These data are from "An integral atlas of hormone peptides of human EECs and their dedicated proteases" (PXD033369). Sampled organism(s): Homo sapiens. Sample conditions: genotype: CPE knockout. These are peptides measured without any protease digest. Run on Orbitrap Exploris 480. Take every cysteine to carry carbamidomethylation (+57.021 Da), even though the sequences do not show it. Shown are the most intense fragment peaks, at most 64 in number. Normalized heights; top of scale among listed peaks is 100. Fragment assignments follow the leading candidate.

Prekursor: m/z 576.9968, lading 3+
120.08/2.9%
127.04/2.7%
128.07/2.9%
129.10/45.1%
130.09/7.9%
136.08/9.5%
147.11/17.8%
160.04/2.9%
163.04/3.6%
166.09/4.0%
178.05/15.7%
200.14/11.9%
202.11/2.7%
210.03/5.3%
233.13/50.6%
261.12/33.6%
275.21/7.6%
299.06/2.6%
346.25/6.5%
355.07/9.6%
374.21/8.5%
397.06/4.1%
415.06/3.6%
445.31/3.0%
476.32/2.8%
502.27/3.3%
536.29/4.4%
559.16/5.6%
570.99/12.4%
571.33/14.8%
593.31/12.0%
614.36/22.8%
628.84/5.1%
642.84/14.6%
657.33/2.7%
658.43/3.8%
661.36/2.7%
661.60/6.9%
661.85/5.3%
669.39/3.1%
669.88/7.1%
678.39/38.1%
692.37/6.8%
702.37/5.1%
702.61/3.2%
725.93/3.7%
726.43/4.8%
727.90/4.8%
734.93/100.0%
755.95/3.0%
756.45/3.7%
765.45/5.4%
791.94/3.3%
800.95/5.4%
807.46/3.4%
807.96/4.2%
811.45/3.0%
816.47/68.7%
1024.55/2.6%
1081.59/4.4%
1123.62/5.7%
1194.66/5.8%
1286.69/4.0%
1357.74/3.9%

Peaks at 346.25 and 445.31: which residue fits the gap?
The distance between the peaks is 99.06, which fits the residue mass of valine (V), 99.07.

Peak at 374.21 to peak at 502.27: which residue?
Observed difference: 128.06. Matching residue: glutamine (Q). Residue mass: 128.06.

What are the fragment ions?
- 147.11: y1
- 275.21: y2
- 346.25: y3
- 445.31: y4
- 658.43: y6
- 614.36: y11++
- 678.39: y12++
- 734.93: y13++
- 816.47: y14++
- 261.12: b2
- 374.21: b3
- 502.27: b4
- 536.29: b9++
- 593.31: b10++
- 642.84: b11++
- 692.37: b12++
- 727.90: b13++
- 791.94: b14++
- 129.10: y1-H2O
- 130.09: y1-NH3
- 669.39: y12-H2O++
- 669.88: y12-NH3++
- 725.93: y13-H2O++
- 726.43: y13-NH3++
- 807.46: y14-H2O++
- 807.96: y14-NH3++
- 233.13: a2
- 570.99: precursor-H2O+++
- 571.33: precursor-NH3+++
- 200.14: AK internal
- 136.08: imm(Y)

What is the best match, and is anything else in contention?
PYLQGQRLDNVVAKK
Confidence: 0.99